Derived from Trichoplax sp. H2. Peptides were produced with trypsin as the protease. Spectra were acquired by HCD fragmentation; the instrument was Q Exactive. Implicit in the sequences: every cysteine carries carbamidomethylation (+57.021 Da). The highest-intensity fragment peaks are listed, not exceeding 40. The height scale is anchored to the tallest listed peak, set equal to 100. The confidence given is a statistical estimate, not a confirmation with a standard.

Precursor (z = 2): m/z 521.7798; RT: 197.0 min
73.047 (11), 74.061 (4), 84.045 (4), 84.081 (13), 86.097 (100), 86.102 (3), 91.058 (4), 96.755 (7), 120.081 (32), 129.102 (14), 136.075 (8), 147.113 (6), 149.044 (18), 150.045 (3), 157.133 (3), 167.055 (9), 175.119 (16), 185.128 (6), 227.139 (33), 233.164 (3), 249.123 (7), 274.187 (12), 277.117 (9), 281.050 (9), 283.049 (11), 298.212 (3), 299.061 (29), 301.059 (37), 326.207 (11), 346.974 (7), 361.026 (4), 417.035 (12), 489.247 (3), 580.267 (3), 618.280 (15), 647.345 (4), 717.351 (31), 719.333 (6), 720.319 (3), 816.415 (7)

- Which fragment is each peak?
  175.12 y1+ +R, 618.28 y5+, 717.35 y6+ +V, 816.42 y7+ +V, 227.14 b2+ +[Acetyl]-AL, 326.21 b3+ +V, 298.21 a3+, 84.05 E-H2O immonium, 86.10 L/I immonium

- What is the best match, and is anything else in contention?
  [Acetyl]-ALVVEQADR - 99%

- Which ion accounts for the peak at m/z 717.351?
  Identity of m/z 717.351: y6+ - the last 6 residues (VEQADR), charge 1+.

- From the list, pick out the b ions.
  b2 and b3.

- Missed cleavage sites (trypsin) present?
  None present.

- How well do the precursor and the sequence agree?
  The error is -0.4 ppm, given a calculated m/z of 521.7800.